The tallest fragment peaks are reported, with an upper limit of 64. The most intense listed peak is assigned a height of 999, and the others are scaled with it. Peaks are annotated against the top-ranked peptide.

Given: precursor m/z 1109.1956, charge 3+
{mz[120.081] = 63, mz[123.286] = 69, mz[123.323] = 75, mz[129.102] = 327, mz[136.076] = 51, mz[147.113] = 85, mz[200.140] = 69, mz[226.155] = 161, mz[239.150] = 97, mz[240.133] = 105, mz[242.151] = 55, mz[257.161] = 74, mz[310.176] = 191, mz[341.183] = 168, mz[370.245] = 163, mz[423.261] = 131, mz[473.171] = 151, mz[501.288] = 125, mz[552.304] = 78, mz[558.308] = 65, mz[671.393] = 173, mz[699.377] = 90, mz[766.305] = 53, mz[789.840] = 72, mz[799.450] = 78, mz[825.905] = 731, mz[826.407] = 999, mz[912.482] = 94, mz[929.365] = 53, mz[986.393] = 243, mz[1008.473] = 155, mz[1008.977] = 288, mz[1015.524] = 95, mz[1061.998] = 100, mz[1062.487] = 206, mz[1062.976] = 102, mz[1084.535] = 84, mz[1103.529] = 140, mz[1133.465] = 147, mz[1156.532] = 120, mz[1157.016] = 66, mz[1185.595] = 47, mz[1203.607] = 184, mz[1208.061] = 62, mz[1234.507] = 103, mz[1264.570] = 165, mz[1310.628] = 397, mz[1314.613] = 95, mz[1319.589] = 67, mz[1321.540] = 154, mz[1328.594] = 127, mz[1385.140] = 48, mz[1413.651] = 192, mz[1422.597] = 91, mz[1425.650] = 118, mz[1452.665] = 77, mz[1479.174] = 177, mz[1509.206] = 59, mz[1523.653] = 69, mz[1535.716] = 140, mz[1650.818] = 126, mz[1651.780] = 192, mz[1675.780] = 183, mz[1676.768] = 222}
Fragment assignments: 147.113 (y1); 310.176 (y2); 423.261 (y3); 552.304 (y4); 699.377 (y5); 912.482 (y7); 1084.535 (y9); 1310.628 (y11); 1425.650 (y12); 1650.818 (y14); 825.905 (y14(2+)); 1061.998 (y18(2+)); 257.161 (b2); 370.245 (b3); 501.288 (b4); 558.308 (b5); 671.393 (b6); 799.450 (b7); 1015.524 (b9); 1203.607 (b11); 1675.780 (b15); 1008.473 (b18(2+)); 1264.570 (b23(2+)); 129.102 (y1-H2O); 341.183 (y5-H2O(2+)); 1319.589 (y23-NH3(2+)); 239.150 (b2-H2O); 240.133 (b2-NH3); 120.081 (b2-H2O(2+)); 1185.595 (b11-H2O); 1103.529 (precursor-NH3(3+)); 226.155 (internal-PK); 242.151 (internal-QI); 473.171 (internal-PMED); 136.076 (imm(Y)); 826.407 (y14(2+)+i); 1008.977 (b18(2+)+i)
What it could be: {"KQIMGIQTDSTPMEDPKDPEGDNVFELYK": "99%"}
Monoisotopic mass: 3324.5530 Da
Protein: Tryptophan--tRNA ligase (Celly_1422, F0RHY5)
Residues: 212-240
Precursor neutral mass: 3324.565 Da
Residues whose order the peaks leave open: K1-Q2, T8-D9, S10-T11, P12-D15, P16-K17, P19-E20, G21-D22

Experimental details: The study's record names Cellulophaga lytica and Pseudosulfitobacter pseudonitzschiae. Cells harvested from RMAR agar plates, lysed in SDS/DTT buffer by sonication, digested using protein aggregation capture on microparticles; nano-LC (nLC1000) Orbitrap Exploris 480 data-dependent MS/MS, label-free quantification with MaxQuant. The protein sample was treated with trypsin for digestion. Mass spectrometer Orbitrap Exploris 480, fragmentation HCD.